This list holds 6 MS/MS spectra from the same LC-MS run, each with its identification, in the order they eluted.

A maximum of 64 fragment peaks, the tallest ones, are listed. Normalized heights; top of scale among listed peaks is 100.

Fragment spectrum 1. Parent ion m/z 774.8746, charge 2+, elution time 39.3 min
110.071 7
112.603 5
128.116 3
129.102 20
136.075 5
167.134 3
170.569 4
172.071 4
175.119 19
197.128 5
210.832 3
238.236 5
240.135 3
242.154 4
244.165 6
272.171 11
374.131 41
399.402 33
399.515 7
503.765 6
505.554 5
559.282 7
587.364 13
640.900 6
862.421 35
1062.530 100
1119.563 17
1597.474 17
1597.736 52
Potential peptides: {"DSNGISLC[Carbamidomethyl]DVANKR": "90%"}
Calculated monoisotopic mass: 1547.7362 Da; Precursor error: -1.0 ppm; Share of listed intensity explained: 47%; Protein match: Coatomer subunit alpha (A0A5K4F234)
Peak labels: internal NG at 172.071; y1 at 175.119; b4 at 374.131; y5 at 587.364; y7 at 862.421; y9 at 1062.530

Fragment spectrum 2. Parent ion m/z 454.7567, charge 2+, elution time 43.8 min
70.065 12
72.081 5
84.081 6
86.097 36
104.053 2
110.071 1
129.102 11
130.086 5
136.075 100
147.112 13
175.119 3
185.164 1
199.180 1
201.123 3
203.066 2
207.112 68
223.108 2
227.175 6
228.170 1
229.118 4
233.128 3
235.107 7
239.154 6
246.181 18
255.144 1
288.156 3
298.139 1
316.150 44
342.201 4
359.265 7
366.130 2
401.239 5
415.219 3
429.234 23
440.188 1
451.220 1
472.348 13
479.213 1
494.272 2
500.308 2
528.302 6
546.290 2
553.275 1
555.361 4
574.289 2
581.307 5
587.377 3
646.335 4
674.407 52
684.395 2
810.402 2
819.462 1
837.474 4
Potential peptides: {"AYSDLLVK": "99%"}
Calculated monoisotopic mass: 907.5015 Da; Precursor error: -2.9 ppm; Share of listed intensity explained: 85%; Protein match: Annexin (A0A3Q0KHN3)
Peak labels: imm(V) at 72.081; imm(K-17) at 84.081; imm(L/I) at 86.097; y1-18 at 129.102; y1-17 at 130.086; imm(Y) at 136.075; y1 at 147.112; internal LL-28 at 199.180; internal DL-28 at 201.123; internal SD at 203.066; a2 at 207.112; internal LL at 227.175; y2-18 at 228.170; internal DL at 229.118; b2 at 235.107; y2 at 246.181; internal SDL-18 at 298.139; internal SDL at 316.150; internal DLL at 342.201; y3 at 359.265; internal YSD at 366.130; internal SDLL at 429.234; y4 at 472.348; internal YSDL at 479.213; y5 at 587.377; y6 at 674.407; y7-18 at 819.462; y7 at 837.474
Further peaks fit a co-eluting peptide: SSHQLLLSGVYR, 3+, precursor 453.92. Ions: y1 at 175.119; b4 at 440.188; y4 at 494.272; b5 at 553.275; y5 at 581.307

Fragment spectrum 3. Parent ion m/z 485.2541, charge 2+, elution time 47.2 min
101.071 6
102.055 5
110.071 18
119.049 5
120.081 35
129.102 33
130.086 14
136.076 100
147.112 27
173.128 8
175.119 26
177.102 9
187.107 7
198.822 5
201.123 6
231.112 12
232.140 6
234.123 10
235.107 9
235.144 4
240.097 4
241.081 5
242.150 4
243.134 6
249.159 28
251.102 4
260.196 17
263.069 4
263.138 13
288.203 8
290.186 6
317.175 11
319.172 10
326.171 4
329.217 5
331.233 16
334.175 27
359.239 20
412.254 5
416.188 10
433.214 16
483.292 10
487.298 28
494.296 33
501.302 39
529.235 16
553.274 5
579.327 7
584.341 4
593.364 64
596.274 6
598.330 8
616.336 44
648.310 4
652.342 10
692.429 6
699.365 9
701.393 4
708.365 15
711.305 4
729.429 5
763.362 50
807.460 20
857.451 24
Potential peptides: {"[Gln->pyro-Glu]-QEIEQAIR": "99%"}
Calculated monoisotopic mass: 968.4927 Da; Precursor error: +1.0 ppm; Share of listed intensity explained: 16%
Peak labels: imm(Q) at 101.071; imm(E) at 102.055; y1 at 175.119; b2 at 241.081; y2 at 288.203; a3 at 326.171; y3 at 359.239; y4 at 487.298; y5-18 at 598.330; y5 at 616.336; y6 at 729.429
Further peaks fit a co-eluting peptide: KTVTAM[Oxidation]DVVYALK, 3+, precursor 485.60. Ions: y1 at 147.112; y2 at 260.196; b3 at 329.217; y3 at 331.233; y4 at 494.296; b5 at 501.302; y5 at 593.364; y6 at 692.429; b7 at 763.362; y7 at 807.460

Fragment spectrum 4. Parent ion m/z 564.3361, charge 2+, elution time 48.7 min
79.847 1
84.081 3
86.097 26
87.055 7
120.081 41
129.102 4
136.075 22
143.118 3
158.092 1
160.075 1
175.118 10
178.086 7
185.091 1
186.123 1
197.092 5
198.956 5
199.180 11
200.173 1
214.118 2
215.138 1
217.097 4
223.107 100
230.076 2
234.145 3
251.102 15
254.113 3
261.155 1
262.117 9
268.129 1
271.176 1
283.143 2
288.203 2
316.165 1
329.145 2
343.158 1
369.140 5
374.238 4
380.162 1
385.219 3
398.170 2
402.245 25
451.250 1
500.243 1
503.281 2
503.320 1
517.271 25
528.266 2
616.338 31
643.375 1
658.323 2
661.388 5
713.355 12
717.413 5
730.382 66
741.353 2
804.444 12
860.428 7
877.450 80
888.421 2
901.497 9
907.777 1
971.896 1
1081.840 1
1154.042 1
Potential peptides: {"IIPSTLELGGK": "90%"}
Calculated monoisotopic mass: 1126.6598 Da; Precursor error: -1.9 ppm; Share of listed intensity explained: 13%; Protein match: Aldedh domain-containing protein (G4VAZ9)
Peak labels: imm(K-17) at 84.081; imm(L/I) at 86.097; y1-18 at 129.102; y2-18 at 186.123; a2 at 199.180; y3 at 261.155; y4 at 374.238; y9^2 at 451.250; y5 at 503.281; y7 at 717.413; y8 at 804.444; y9 at 901.497
Further peaks fit a co-eluting peptide: SYFNVDNIR, 2+, precursor 564.28. Ions: y1 at 175.118; b2 at 251.102; y2 at 288.203; b3 at 398.170; y3 at 402.245; y4 at 517.271; y5 at 616.338; y6 at 730.382; y7 at 877.450

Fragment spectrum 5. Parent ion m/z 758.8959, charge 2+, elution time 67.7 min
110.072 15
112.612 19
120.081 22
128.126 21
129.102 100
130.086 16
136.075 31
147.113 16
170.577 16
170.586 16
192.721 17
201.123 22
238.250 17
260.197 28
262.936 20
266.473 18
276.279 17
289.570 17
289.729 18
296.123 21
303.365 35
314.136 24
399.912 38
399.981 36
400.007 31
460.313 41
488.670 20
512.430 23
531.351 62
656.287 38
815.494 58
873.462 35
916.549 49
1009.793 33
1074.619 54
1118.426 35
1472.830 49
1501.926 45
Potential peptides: {"[Gln->pyro-Glu]-QTTEGTTGNLASLLK": "99%"}
Calculated monoisotopic mass: 1515.7781 Da; Precursor error: -0.5 ppm; Share of listed intensity explained: 40%; Protein match: Ubiquitin carboxyl-terminal hydrolase (A0A3Q0KLB4)
Peak labels: y1-18 at 129.102; y1-17 at 130.086; y1 at 147.113; y2 at 260.197; b3-18 at 296.123; b3 at 314.136; y4 at 460.313; y5 at 531.351; y8 at 815.494; y9 at 916.549; y11 at 1074.619

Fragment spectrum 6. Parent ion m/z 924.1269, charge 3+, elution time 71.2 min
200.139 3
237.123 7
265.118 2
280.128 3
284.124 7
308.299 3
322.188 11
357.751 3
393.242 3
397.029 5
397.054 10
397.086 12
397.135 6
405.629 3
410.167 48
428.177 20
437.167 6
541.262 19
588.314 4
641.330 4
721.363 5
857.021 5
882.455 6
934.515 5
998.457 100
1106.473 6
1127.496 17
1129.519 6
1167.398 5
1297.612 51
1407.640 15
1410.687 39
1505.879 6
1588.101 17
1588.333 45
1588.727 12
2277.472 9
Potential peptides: {"[Gln->pyro-Glu]-QATSGLVTNPSAHLIGLEPGETYEFR": "90%"}
Calculated monoisotopic mass: 2769.3610 Da; Precursor error: -0.8 ppm; Share of listed intensity explained: 61%
Peak labels: internal TY-28 at 237.123; internal TY at 265.118; b3 at 284.124; y2 at 322.188; b5-18 at 410.167; b5 at 428.177; b6 at 541.262; y8 at 998.457; y9 at 1127.496; y11 at 1297.612; y12 at 1410.687

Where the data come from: Organism: Schistosoma mansoni. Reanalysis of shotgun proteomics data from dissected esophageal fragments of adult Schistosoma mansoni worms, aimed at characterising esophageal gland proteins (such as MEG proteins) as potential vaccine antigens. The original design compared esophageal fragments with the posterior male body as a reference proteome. Experimental condition: material: esophageal fragment of adult worm; time: adult, 45 days after mouse infection. For digestion, trypsin was used. The instrument was Q Exactive HF.